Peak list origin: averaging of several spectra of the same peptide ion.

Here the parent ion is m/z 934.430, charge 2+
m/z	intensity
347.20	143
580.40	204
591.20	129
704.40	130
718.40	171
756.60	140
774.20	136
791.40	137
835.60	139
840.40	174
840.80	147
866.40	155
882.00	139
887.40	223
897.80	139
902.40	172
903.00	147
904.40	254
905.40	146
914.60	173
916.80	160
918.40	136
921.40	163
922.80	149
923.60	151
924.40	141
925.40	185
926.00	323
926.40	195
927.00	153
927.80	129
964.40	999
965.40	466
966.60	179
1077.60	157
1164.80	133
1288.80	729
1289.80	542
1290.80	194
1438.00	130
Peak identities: 347.20 is y3 +GDR | 591.20 is y5 +ED | 704.40 is y6 +L | 964.40 is y8 +PY | 1077.60 is y9 +L | 1288.80 is y11 +PN | 718.40 is y12 2+ +F | 580.40 is b5 | 791.40 is b7 +PN | 904.40 is b8 +L | 1164.80 is b10 +PY | 774.20 is b7-NH3 | 887.40 is b8-NH3 | 925.40 is prec-H2O 2+ | 905.40 is b8 iso1 | 965.40 is y8 iso1 | 1289.80 is y11 iso1
Candidate: LGM(+15.99)DFPNLPYLEDGDR
Confidence: good
Chemical formula: C82H122N20O28S
Theoretical neutral mass: 1866.8458 Da

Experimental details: Origin (species): Danio rerio. Fragmentation | CID. Expect fragment mass errors of up to 0.5 m/z.